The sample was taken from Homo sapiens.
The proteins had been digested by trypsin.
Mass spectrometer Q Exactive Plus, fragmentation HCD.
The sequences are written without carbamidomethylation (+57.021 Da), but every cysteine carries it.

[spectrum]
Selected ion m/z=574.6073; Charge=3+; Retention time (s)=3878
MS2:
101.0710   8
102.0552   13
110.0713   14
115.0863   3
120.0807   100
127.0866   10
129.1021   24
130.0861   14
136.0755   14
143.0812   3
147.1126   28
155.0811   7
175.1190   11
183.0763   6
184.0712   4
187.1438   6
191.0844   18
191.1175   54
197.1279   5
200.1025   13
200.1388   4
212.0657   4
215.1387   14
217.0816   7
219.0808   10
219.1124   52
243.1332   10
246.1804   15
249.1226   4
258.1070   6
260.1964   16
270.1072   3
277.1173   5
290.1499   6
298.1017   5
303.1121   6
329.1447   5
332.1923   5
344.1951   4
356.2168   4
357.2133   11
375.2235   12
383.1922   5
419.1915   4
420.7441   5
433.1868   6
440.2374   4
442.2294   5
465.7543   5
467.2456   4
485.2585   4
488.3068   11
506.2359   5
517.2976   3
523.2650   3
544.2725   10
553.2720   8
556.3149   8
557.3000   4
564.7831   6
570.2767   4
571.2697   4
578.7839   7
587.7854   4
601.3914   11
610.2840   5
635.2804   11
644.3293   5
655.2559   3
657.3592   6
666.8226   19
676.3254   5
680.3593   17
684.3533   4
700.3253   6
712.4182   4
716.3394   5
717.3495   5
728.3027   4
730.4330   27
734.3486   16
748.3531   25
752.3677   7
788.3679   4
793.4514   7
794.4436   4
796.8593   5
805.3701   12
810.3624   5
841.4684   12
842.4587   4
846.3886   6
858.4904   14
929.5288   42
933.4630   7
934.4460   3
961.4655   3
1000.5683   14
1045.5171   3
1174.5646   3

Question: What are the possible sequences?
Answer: M(ox)ASEIEDHIYQELK
Posterior probability: 0.99

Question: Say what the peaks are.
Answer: {"imm Q": 101.0710, "imm E": 102.0552, "imm H": 110.0713, "y1-H2O": 129.1021, "y1-NH3": 130.0861, "imm Y": 136.0755, "y1": 147.1126, "b2-CH4SO": 155.0811, "a2": 191.0844, "b2": 219.0808, "y2": 260.1964, "y7^2+": 465.7543, "y4": 517.2976, "y8^2+": 523.2650, "prec-CH4SO^3+": 553.2720, "y9-H2O^2+": 578.7839, "y9^2+": 587.7854, "y10^2+": 644.3293, "y5": 680.3593, "b7-CH4SO": 728.3027, "y12^2+": 752.3677, "b13^2+": 788.3679, "y6": 793.4514, "y8": 1045.5171, "y9": 1174.5646}
Another precursor seems to contribute: FAAQELIEVK/2 at m/z 574.32, with b2 219.1124, y2 246.1804, b3 290.1499, y3 375.2235, y4 488.3068, y5 601.3914, y6 730.4330, y7 858.4904, y8 929.5288, y9 1000.5683